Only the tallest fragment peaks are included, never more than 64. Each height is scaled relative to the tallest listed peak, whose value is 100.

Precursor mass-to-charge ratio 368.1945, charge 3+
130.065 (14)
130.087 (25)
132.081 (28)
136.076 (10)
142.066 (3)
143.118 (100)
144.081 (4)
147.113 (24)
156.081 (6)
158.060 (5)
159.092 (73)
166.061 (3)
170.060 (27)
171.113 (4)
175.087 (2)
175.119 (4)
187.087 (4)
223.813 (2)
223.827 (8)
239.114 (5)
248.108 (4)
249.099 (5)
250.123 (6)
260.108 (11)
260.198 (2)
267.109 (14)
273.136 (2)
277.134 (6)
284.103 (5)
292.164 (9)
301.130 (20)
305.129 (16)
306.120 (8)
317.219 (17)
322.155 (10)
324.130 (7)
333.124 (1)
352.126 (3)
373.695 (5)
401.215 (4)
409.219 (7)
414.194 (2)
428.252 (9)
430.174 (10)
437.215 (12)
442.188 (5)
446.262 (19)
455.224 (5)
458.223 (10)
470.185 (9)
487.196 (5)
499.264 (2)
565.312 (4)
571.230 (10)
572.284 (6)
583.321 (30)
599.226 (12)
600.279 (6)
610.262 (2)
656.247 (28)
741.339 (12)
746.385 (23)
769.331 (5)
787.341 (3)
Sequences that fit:
#1 GIWYHEGLK - 99%
Modifications: none | Monoisotopic mass: 1101.5607 Da | Mass error: +0.9 ppm | Protein match: Gibberellin receptor GID1L2 (KK1_007751, A0A151U6Y7) | Residues: 269-277 | Neutral mass: 1101.562 Da | Order not fixed by the main ion series: G1-I2
Identified fragments:
| m/z | ion |
|---|---|
| 147.113 | y1 |
| 260.198 | y2 |
| 317.219 | y3 |
| 446.262 | y4 |
| 583.321 | y5 |
| 292.164 | y5^2 |
| 746.385 | y6 |
| 373.695 | y6^2 |
| 171.113 | b2 |
| 130.087 | y1-NH3 |
| 428.252 | y4-H2O |
| 565.312 | y5-H2O |
| 458.223 | y7-NH3^2 |
| 143.118 | a2 |
| 239.114 | internal HE-CO |
| 249.099 | internal HE-H2O |
| 267.109 | internal HE |
| 273.136 | internal YH-CO |
| 301.130 | internal YH |
| 306.120 | internal HEG-H2O |
| 324.130 | internal HEG |
| 430.174 | internal YHE |
| 437.215 | internal HEGL |
| 487.196 | internal YHEG |
| 136.076 | Y immonium |
| 159.092 | W immonium |

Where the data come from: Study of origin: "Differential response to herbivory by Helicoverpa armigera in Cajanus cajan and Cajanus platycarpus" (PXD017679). This sample is of Cajanus cajan origin. Sample details: material: leaf. Proteolysis was carried out with trypsin. Measurements were performed with Q Exactive HF as the instrument.